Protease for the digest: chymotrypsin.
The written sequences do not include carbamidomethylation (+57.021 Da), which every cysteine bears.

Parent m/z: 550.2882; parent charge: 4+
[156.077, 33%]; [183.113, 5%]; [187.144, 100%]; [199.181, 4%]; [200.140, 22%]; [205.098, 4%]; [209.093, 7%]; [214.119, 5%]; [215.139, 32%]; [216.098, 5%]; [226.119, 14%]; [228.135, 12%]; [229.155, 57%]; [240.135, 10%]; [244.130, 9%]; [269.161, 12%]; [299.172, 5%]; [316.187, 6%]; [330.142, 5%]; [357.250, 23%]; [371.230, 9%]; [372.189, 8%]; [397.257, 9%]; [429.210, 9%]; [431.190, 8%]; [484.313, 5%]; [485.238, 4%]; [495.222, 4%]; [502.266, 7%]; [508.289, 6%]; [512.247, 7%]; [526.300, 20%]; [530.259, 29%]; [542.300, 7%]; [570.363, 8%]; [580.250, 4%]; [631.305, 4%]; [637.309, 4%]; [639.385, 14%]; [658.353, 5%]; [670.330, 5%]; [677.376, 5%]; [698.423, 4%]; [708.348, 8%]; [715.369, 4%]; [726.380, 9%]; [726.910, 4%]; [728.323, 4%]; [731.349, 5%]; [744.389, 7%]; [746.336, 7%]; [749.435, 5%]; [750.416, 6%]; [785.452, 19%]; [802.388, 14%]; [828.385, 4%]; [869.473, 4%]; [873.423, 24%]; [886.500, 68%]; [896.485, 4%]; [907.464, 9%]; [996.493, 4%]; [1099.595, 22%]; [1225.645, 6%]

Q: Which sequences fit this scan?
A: DKQTGTDVKLTDEQIEKIH
Assignment confidence: firm
Next best: none found

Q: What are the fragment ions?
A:
156.08	y1
226.12	b2-H2O
244.13	b2
269.16	y2
371.23	internal IEK
372.19	b3
397.26	y3
484.31	internal IEKI
502.27	a5
508.29	y4-H2O
512.25	b5-H2O
526.30	y4
530.26	b5
631.31	b6
639.39	y5
677.38	y11++
726.91	y12++
728.32	b7-H2O
746.34	b7
749.44	y6-H2O
750.42	y6-NH3
896.49	y7
1225.65	y10

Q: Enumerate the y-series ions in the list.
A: y1, y2, y3, y4, y5, y7, y10, y11 and y12.

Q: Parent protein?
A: Ribosome biogenesis protein BOP1 homolog (Y48B6A.1, Q9U2A9), residues 113 to 131.

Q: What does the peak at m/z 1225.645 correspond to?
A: It is y10 at m/z 1225.645: the last 10 residues (LTDEQIEKIH), charge 1+.